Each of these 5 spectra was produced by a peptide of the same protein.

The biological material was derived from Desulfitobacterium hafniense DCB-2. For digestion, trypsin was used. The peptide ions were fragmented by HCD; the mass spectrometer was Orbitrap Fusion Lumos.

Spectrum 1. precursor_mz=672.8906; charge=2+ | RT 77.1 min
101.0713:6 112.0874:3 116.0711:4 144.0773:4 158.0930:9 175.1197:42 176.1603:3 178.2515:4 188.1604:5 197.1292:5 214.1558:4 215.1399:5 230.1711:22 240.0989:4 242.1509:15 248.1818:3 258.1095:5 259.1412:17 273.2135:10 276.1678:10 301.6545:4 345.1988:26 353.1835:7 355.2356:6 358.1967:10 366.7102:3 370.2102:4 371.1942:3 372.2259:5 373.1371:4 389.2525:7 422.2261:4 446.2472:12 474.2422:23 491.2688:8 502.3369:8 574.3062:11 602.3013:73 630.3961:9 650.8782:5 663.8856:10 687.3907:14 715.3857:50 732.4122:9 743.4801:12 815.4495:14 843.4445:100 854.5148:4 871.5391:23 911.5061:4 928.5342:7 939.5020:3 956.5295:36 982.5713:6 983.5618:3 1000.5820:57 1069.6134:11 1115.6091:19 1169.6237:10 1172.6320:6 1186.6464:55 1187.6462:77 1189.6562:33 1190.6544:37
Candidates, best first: {"[TMT6plex]-DEQLQIITR": "99%"}
Fragment assignments:
101.07 → Imm-Q
112.09 → Imm-R-NH3
158.09 → y1-NH3
175.12 → y1
197.13 → internal-IT-H2O
214.16 → internal-QL-CO
215.14 → internal-IT
230.17 → whole tag
240.10 → internal-EQ-H2O
242.15 → internal-QL
258.11 → internal-EQ
259.14 → y2-NH3
276.17 → y2
345.20 → b1
353.18 → internal-EQL-H2O
355.24 → internal-LQI
370.21 → internal-QLQ
371.19 → internal-EQL
372.23 → y3-NH3
389.25 → y3
446.25 → a2
474.24 → b2
502.34 → y4
574.31 → a3
602.30 → b3
630.40 → y5
663.89 → precursor-H2O(2+)
687.39 → a4
715.39 → b4
743.48 → y6
815.45 → a5
843.44 → b5
854.51 → y7-NH3
871.54 → y7
928.53 → a6
939.50 → b6-NH3
956.53 → b6
982.57 → y8-H2O
983.56 → y8-NH3
1000.58 → y8
1069.61 → b7

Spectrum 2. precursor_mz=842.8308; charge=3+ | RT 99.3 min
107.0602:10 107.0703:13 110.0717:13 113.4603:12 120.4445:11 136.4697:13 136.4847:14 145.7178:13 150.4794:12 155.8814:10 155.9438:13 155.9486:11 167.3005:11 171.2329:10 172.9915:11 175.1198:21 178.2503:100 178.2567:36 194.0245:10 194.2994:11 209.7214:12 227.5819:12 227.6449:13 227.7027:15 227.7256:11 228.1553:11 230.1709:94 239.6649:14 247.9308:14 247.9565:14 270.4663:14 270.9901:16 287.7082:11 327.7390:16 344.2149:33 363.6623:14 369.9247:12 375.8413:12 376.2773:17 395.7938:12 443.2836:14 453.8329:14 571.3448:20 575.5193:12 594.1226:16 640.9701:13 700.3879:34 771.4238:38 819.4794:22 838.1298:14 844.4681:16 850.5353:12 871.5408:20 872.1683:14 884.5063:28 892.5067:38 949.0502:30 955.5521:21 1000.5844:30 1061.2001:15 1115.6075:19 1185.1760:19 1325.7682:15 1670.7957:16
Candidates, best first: {"[TMT6plex]-NVQEALAVK[TMT6plex]DEQLQIITR": "99%"}
Fragment assignments:
175.12 → y1
230.17 → whole tag
344.21 → b1
443.28 → b2
571.34 → b3
700.39 → b4
771.42 → b5
871.54 → y7
884.51 → b6
892.51 → b12(2+)
949.05 → b13(2+)
955.55 → b7
1000.58 → y8
1115.61 → y9

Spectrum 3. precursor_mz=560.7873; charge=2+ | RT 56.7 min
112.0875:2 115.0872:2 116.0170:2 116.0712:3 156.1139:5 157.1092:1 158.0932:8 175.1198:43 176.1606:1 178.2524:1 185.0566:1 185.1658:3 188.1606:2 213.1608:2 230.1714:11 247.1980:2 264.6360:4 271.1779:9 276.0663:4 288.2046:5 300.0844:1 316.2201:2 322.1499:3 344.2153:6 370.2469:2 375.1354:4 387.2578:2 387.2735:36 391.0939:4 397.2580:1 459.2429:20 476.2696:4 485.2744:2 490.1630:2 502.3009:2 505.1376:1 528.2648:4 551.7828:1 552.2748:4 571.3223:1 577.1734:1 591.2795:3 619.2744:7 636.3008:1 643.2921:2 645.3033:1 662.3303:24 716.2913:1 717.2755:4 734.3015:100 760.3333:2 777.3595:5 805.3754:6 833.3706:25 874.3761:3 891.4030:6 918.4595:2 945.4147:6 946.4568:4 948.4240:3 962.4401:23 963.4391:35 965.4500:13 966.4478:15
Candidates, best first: {"[TMT6plex]-NDC[Carbamidomethyl]DVLR": "99%"}
Fragment assignments:
112.09 → Imm-R-NH3
157.11 → y1-H2O
158.09 → y1-NH3
175.12 → y1
185.17 → internal-VL-CO
213.16 → internal-VL
230.17 → whole tag
271.18 → y2-NH3
276.07 → internal-DC[Carbamidomethyl]
288.20 → y2
316.22 → a1
344.22 → b1
370.25 → y3-NH3
375.14 → internal-C[Carbamidomethyl]DV
387.27 → y3
391.09 → internal-DC[Carbamidomethyl]D
459.24 → b2
485.27 → y4-NH3
490.16 → internal-DC[Carbamidomethyl]DV
502.30 → y4
551.78 → precursor-H2O(2+)
552.27 → precursor-NH3(2+)
591.28 → a3
619.27 → b3
645.30 → y5-NH3
662.33 → y5
716.29 → b4-H2O
717.28 → b4-NH3
734.30 → b4
760.33 → y6-NH3
777.36 → y6
805.38 → a5
833.37 → b5
918.46 → a6
946.46 → b6

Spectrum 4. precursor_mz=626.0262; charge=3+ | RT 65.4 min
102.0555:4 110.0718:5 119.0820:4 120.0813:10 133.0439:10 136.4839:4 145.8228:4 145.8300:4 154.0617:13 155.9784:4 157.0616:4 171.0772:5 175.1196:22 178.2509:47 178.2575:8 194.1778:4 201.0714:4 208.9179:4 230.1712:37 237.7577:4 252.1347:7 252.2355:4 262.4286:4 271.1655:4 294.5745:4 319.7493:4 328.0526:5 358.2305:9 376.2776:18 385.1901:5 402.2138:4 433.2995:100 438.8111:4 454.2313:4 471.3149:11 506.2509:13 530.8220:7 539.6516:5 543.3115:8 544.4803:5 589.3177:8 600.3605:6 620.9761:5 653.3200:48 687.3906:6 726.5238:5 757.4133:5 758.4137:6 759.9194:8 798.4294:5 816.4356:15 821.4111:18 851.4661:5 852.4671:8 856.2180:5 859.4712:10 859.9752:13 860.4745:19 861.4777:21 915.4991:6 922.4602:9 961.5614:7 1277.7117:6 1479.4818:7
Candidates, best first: {"[TMT6plex]-QLESEVSVK[TMT6plex]NER": "99%"}
Fragment assignments:
102.06 → Imm-E
175.12 → y1
230.17 → whole tag
358.23 → b1
471.31 → b2
530.82 → y7(2+)
600.36 → b3
687.39 → b4
759.92 → y11(2+)
798.43 → b5-H2O
816.44 → b5
851.47 → b11(2+)
915.50 → b6
961.56 → y6

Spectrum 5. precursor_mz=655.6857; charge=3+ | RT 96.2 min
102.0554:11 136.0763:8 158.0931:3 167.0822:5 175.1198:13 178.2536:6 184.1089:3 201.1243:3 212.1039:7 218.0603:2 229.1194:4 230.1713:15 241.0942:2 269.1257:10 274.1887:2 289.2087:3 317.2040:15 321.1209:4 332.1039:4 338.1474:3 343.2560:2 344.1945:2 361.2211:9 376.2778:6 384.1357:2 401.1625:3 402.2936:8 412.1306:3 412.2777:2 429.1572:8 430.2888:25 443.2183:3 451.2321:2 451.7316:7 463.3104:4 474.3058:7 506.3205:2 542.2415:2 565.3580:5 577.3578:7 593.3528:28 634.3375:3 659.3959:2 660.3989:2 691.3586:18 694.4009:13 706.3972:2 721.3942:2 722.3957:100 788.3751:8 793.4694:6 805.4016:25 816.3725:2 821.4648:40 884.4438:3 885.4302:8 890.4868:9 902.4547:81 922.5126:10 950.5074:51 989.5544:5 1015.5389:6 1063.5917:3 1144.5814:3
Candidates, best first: {"[TMT6plex]-SIYEVELPNGC[Carbamidomethyl]ISVR": "99%"}
Fragment assignments:
102.06 → Imm-E
136.08 → Imm-Y
158.09 → y1-NH3
175.12 → y1
184.11 → internal-PN-CO
201.12 → internal-IS
212.10 → internal-PN
218.06 → internal-GC[Carbamidomethyl]
229.12 → internal-EV
230.17 → whole tag
269.13 → internal-PNG
274.19 → y2
289.21 → a1
317.20 → b1
332.10 → internal-NGC[Carbamidomethyl]
344.19 → y3-NH3
361.22 → y3
402.29 → a2
412.28 → b2-H2O
429.16 → internal-PNGC[Carbamidomethyl]
430.29 → b2
443.22 → y8-NH3(2+)
451.73 → y8(2+)
474.31 → y4
542.24 → internal-PNGC[Carbamidomethyl]I
565.36 → a3
593.35 → b3
634.34 → y5
691.36 → y6
694.40 → a4
722.40 → b4
788.38 → y7-NH3
793.47 → a5
805.40 → y7
821.46 → b5
884.44 → y8-H2O
885.43 → y8-NH3
902.45 → y8
922.51 → a6
950.51 → b6
1015.54 → y9
1063.59 → b7
1144.58 → y10

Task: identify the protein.
Methyltransferase type 12 (Dhaf_4464, B8FVR5).

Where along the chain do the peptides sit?
SIYEVELPNGCISVR (286-300), NVQEALAVKDEQLQIITR (412-429), DEQLQIITR (421-429), QLESEVSVKNER (461-472), NDCDVLR (492-498).

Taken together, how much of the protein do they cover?
52 of the 543 residues, or 10%.